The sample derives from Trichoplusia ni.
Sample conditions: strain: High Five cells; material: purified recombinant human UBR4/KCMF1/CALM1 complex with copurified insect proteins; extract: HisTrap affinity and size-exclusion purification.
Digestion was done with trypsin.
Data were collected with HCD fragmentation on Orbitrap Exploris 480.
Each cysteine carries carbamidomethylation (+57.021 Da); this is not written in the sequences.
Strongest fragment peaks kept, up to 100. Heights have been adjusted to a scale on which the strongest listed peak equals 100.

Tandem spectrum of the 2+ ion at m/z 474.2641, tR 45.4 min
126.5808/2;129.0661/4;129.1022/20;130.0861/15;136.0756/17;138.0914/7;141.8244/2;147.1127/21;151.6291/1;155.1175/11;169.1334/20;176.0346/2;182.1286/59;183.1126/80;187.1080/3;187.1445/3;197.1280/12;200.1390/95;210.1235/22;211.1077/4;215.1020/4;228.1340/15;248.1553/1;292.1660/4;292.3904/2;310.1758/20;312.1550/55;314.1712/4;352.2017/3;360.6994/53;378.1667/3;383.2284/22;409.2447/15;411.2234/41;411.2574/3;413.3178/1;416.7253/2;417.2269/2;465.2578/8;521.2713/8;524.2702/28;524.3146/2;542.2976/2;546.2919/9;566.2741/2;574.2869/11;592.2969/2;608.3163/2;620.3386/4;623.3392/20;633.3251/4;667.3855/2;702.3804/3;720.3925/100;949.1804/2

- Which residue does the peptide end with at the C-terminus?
  Lysine (K)

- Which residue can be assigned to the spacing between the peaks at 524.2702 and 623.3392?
  The step is 99.0690; valine (V) has residue mass 99.0684 and matches it.

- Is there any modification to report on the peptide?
  No, nothing to report.

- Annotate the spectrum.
  y1-H2O	129.1022
y1-NH3	130.0861
imm(Y)	136.0756
y1	147.1127
int(VP-CO)	169.1334
int(VD-CO)	187.1080
int(VP)	197.1280
a2	200.1390
b2-H2O	210.1235
b2-NH3	211.1077
int(VD)	215.1020
b2	228.1340
y2-H2O	292.1660
y2	310.1758
int(PVD)	312.1550
int(VDV)	314.1712
y6(2+)	360.6994
int(DVY)	378.1667
y3	409.2447
int(VPVD)	411.2234
p-H2O(2+)	465.2578
b5-H2O	521.2713
y4	524.2702
int(PVDVY)	574.2869
b6-H2O	620.3386
y5	623.3392
y6-H2O	702.3804
y6	720.3925

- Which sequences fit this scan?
  QVPVDVYK, probability 0.99

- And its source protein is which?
  THO complex subunit 5 homolog (LOC113499002, A0A7E5W3A9), residues 24 to 31.

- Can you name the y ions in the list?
  y1, y2, y3, y4, y5 and y6.

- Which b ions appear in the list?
  b2.

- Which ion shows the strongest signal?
  For m/z 720.3925, the assignment is y6: the last 6 residues (PVDVYK), charge 1+.